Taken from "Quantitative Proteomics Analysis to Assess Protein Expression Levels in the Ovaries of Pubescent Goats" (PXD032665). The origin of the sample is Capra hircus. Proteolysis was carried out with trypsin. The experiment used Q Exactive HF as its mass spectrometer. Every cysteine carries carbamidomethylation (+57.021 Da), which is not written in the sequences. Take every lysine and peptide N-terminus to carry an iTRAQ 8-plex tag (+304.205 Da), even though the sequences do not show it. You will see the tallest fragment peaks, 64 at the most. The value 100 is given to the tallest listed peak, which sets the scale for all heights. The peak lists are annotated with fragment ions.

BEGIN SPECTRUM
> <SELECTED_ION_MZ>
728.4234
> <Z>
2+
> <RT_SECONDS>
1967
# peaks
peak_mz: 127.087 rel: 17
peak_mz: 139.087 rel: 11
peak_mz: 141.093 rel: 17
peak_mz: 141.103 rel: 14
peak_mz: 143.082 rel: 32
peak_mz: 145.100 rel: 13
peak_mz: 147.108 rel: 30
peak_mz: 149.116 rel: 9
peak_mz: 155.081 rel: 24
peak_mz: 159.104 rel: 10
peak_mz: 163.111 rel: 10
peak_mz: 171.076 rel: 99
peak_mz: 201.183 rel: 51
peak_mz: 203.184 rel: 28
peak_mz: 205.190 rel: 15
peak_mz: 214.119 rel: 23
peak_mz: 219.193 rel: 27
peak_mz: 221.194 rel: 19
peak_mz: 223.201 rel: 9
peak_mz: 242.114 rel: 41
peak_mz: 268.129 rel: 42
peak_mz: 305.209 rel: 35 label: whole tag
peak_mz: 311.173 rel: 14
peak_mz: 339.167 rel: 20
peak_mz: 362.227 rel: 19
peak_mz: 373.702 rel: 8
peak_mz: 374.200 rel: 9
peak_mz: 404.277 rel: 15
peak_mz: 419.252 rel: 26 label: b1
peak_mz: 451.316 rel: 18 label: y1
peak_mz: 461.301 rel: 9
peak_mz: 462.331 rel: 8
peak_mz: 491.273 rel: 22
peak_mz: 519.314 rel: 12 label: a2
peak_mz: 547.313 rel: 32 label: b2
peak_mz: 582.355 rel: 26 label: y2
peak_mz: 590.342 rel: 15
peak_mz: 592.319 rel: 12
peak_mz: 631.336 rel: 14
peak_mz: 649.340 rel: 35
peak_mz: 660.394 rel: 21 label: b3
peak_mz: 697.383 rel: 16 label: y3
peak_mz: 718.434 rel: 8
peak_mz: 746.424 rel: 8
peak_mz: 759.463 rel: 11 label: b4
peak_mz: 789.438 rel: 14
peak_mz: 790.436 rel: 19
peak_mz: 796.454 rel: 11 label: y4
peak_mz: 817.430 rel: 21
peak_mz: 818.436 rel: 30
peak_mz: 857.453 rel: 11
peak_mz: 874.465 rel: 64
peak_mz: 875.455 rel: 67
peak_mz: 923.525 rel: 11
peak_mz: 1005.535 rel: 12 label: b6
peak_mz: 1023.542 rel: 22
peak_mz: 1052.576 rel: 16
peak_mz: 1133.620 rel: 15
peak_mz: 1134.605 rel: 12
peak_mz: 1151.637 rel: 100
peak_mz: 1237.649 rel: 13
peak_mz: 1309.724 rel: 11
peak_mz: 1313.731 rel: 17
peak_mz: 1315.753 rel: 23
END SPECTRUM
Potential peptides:
1) NQLVDMK [0.90]
Precursor error: -3.7 ppm | Precursor neutral mass: 1454.832 Da